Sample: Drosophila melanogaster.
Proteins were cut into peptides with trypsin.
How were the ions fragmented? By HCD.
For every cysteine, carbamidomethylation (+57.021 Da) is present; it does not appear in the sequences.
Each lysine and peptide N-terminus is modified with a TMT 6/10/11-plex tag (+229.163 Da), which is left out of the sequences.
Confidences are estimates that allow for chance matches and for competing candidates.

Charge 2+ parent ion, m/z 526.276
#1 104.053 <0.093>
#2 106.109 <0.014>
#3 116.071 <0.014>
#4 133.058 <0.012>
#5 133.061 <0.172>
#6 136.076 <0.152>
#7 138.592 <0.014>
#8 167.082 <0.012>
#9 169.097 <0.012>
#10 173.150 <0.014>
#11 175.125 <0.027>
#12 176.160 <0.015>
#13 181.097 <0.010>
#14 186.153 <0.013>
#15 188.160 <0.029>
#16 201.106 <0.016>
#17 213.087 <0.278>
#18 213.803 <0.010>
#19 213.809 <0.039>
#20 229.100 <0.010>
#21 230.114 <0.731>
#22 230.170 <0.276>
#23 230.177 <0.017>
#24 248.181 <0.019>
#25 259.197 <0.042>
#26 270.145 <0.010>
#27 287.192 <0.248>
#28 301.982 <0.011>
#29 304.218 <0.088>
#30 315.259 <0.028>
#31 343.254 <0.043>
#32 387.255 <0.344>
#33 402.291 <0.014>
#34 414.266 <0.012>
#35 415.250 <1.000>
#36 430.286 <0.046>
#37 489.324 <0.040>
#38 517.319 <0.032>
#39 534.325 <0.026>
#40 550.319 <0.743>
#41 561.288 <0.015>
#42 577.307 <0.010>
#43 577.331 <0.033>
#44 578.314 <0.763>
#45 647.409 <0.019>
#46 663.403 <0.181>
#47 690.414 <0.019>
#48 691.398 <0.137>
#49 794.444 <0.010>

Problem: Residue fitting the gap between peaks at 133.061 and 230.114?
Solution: A difference of 97.053 is observed; it matches proline (P), residue mass 97.053.

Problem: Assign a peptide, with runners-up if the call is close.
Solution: GQYLMPN (98%)

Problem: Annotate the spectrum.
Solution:
y1 133.061
y2 230.114
b1 287.192
b2 415.250
b3 578.314
b4 691.398
y2-NH3 213.087
b3-NH3 561.288
a1 259.197
a2 387.255
a3 550.319
a4 663.403
internal MP-CO 201.106
internal MP 229.100
imm M 104.053
imm Y 136.076
intact tag 230.170

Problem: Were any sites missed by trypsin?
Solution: No missed sites.

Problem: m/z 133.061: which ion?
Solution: The peak at m/z 133.061 is y1: the last residue (N), charge 1+.